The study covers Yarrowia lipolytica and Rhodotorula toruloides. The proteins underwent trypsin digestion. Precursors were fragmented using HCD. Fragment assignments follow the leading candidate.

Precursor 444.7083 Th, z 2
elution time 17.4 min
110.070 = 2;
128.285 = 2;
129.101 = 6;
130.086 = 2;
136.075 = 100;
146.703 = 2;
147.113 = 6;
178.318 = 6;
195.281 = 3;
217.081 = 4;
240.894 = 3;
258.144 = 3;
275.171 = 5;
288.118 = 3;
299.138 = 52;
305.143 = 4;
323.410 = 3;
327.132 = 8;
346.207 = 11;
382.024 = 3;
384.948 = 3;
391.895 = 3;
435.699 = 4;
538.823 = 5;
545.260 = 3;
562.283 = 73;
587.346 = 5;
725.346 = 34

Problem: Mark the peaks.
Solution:
147.11	y1
275.17	y2
346.21	y3
562.28	y5
725.35	y6
327.13	b2
129.10	y1-H2O
130.09	y1-NH3
258.14	y2-NH3
545.26	y5-NH3
299.14	a2
435.70	p-H2O++
217.08	SE internal
288.12	SEA internal
136.08	Y immonium

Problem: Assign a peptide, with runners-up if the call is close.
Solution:
* YYSEAQK - almost certain